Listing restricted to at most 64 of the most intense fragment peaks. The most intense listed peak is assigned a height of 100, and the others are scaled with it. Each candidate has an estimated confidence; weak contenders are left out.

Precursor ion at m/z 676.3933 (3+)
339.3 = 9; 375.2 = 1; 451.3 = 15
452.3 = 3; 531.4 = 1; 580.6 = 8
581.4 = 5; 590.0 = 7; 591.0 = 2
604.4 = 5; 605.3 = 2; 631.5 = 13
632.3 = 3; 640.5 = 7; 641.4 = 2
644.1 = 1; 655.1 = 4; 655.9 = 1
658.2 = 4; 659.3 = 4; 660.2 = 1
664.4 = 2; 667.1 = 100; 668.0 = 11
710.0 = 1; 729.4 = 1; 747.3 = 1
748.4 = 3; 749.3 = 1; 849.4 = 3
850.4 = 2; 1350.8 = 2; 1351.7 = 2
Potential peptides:
1. [TMTpro]-LSVPSGFSVTAPEK[TMTpro]	probable
Modifications: a TMTpro tag on the N-terminus and a TMTpro tag on K14
Chemical formula: C80[13C]14H153N17[15N]4O27
Theoretical neutral mass: 2026.1596 Da
Precursor error: -0.7 ppm
Share of listed intensity explained: 77%
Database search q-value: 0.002
Protein: Anion exchange protein 2 (SLC4A2, P04920)
Location: 962-975
Observed mass: 2026.158 Da
Annotation: y3²⁺ = 339.3; y1 = 451.3; y1 iso1 = 452.3; b9²⁺ = 590.0; b3 = 604.4; b3 iso1 = 605.3; b10-H2O²⁺ = 631.5; b10²⁺ = 640.5; b11-H2O²⁺ = 667.1; y4 = 748.4; y4 iso1 = 749.3; y5 = 849.4; y5 iso1 = 850.4; b11 = 1350.8; b11 iso1 = 1351.7

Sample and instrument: The sample analysed here came from Homo sapiens. Sample details: strain: HEK293A; material: cells; extract: streptavidin pulldown of biotinylated proteins; multiplexed conditions: Galphaq(Q209L)-TurboID, Galphaq(wild type)-TurboID, TurboID-CaaX control. The protease used was trypsin. Note that the data were acquired on Orbitrap Fusion with CID fragmentation. Expect fragment mass errors of up to 0.5 m/z.